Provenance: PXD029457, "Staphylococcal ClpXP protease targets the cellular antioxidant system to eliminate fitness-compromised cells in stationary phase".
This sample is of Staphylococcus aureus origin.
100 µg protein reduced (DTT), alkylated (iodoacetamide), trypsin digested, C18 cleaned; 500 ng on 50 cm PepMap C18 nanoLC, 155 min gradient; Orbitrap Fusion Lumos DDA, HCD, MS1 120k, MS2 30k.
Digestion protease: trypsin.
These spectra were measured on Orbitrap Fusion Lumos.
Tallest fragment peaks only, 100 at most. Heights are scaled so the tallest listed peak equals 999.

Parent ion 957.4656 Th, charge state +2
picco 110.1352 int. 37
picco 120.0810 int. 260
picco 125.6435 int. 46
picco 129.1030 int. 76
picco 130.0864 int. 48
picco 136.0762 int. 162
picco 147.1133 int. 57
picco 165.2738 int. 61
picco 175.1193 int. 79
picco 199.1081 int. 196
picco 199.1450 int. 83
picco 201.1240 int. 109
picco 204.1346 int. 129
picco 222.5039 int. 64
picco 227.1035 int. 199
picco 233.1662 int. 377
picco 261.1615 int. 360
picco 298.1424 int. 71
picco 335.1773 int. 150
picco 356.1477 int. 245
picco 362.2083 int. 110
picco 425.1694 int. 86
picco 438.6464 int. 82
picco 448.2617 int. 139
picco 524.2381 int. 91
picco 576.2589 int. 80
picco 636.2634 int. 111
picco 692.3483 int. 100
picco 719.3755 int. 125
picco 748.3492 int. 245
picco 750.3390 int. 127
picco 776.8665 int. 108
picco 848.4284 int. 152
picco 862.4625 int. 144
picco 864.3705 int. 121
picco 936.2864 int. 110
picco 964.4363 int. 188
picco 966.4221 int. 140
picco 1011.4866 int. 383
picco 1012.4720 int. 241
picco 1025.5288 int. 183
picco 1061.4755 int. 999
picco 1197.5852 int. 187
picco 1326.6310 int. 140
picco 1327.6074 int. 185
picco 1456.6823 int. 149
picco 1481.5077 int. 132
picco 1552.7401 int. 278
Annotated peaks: 120.0810 imm. F; 129.1030 y1-H2O; 130.0864 y1-NH3; 136.0762 imm. Y; 147.1133 y1; 204.1346 y2; 233.1662 a2; 261.1615 b2; 335.1773 y3; 356.1477 int PEE; 362.2083 b3; 448.2617 y4; 719.3755 y7; 776.8665 y14++; 848.4284 y8; 1011.4866 y9; 1197.5852 y11; 1326.6310 y12; 1552.7401 y14
Interpretation: FLTPEESVYEAEALMGK
Confidence: high
Modifications: none
Molecular formula: C86H132N18O29S
Monoisotopic mass: 1912.9128 Da
Precursor mass error: +2.0 ppm
Protein: Inosine-5'-monophosphate dehydrogenase (guaB, P65169)
Position in protein: 101-117
Measured neutral mass: 1912.917 Da
Cleavage: one end was not made by the enzyme
Stretches of unproven order: F1-L2, P4-E5, S7-V8, A11-A13